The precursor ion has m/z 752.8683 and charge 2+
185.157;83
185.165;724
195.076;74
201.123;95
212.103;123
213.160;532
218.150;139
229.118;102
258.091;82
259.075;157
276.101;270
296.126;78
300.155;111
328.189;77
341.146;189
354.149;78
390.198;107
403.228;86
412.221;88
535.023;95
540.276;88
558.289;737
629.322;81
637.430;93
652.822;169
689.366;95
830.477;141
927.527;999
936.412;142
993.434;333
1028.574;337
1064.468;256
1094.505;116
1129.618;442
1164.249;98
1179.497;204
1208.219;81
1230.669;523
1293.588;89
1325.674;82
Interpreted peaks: {"218.150": "y(2)", "390.198": "y(4)", "558.289": "y(6)", "629.322": "y(7)", "936.412": "y(10)", "993.434": "y(11)", "1064.468": "y(12)", "1179.497": "y(13)", "213.160": "b(2)", "201.123": "y(2)-NH3", "540.276": "y(6)-H2O", "185.165": "a(2)", "229.118": "int(LD)", "300.155": "int(LDA)", "328.189": "int(VLD)", "341.146": "int(PAGD)"}
First choice: LVLDAGGM[+31.9898]SAPAGDAK (prob. 85%)
Formula: C62H105N17O24S | Monoisotopic mass: 1503.7239 Da | Matched intensity: 47% | Bonds covered: 9 of 15 | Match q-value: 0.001 | Precursor neutral mass: 1503.722 Da | Order not fixed by the main ion series: L1-V2, G7-S9, P11-A12, G13-D14, A15-K16

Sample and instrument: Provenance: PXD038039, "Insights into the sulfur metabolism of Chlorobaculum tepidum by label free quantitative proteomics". The analysed material came from Chlorobaculum tepidum TLS. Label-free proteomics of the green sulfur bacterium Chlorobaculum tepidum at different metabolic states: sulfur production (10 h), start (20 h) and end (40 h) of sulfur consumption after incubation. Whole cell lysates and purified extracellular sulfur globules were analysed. Recorded for this sample: material: extracellular sulfur globules; time: 40 hours post incubation. Cleaved with trypsin. Fragmented by HCD.